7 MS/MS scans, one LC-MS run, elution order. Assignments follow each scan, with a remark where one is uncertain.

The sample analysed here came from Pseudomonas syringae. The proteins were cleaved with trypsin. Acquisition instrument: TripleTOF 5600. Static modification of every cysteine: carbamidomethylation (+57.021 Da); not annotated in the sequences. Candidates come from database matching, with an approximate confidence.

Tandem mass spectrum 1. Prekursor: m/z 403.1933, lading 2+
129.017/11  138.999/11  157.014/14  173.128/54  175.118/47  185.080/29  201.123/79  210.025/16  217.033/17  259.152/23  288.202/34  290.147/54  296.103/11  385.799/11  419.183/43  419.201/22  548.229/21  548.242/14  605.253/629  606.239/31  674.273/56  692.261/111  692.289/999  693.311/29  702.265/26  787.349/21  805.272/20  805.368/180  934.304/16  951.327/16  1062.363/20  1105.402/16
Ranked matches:
1) ISGEEDR (90%)
Formula: C31H52N10O15 | Backbone bonds with an ion: 6 of 6 | Protein match: Iron uptake system component EfeM (efeM, Q4ZR20)
Peak assignments: {"175.12": "y1", "290.15": "y2", "419.18": "y3", "548.23": "y4", "605.25": "y5", "692.29": "y6", "201.12": "b2", "674.27": "y6-H2O", "173.13": "a2", "805.37": "precursor"}

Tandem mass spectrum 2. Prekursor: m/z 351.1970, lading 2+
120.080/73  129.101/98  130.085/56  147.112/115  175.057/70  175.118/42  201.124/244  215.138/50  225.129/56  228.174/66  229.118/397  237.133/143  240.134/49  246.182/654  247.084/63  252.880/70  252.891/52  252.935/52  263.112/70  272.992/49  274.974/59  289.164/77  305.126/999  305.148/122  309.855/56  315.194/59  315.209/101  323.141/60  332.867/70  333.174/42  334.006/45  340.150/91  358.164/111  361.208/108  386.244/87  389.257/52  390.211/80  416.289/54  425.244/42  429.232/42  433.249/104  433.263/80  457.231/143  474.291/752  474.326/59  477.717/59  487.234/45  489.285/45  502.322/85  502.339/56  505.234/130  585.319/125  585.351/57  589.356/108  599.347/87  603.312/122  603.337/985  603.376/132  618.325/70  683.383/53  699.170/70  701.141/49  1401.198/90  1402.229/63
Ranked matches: no peptide assigned

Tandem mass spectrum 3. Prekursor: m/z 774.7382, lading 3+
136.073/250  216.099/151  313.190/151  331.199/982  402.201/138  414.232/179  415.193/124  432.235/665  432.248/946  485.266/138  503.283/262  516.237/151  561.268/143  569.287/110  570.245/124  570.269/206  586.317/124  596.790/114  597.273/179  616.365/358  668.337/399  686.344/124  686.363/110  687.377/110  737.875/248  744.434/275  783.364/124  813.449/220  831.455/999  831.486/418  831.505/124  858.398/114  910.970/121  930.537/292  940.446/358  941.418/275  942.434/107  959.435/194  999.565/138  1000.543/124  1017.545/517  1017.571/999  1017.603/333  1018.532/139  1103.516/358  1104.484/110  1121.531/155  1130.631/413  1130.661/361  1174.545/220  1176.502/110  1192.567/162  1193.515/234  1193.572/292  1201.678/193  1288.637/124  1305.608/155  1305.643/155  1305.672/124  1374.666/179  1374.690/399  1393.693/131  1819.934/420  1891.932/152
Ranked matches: not identified

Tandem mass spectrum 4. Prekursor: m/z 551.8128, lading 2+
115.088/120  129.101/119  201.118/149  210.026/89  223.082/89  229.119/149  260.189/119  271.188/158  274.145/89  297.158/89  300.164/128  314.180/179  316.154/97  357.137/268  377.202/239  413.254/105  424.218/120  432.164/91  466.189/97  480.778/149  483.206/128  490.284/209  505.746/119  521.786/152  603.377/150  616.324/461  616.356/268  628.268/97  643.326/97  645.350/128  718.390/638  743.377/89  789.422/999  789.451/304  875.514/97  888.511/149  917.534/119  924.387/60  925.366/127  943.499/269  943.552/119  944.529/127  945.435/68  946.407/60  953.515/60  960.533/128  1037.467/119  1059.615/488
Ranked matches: unidentified

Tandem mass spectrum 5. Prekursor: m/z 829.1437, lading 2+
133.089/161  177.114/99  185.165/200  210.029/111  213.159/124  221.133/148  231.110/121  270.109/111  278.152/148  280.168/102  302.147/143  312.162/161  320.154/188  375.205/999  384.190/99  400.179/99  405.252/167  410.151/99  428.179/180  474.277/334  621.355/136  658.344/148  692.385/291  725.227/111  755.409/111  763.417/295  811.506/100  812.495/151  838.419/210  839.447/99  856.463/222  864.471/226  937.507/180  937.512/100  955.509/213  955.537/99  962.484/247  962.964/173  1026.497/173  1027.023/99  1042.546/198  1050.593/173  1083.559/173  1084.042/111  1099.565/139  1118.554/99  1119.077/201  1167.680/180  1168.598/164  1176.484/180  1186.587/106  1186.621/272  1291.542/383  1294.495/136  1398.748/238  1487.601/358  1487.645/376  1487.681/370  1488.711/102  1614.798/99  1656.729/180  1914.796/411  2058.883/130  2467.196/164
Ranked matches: no confident match

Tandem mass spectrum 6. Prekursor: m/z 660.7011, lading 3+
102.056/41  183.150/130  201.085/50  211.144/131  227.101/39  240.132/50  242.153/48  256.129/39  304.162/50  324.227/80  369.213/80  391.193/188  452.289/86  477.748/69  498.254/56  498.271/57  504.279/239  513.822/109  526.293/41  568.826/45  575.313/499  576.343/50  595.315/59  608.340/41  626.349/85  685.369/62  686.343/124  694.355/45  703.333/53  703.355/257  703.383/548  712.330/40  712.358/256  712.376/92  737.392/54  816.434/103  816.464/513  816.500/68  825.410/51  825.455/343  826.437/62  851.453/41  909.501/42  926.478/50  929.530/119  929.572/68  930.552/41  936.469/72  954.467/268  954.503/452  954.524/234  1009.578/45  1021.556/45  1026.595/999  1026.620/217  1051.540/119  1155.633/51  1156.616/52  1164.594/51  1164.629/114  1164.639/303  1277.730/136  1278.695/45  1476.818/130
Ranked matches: no reliable match

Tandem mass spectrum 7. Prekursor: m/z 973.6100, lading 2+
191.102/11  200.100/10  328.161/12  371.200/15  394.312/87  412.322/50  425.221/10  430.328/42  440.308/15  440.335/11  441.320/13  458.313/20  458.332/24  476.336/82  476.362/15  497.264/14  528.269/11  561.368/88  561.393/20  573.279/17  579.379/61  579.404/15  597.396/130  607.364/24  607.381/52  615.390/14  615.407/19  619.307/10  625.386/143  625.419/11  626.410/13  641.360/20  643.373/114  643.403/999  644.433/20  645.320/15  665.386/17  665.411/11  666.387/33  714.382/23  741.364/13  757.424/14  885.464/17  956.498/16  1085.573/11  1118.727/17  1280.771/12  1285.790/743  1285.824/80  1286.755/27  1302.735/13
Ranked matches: none found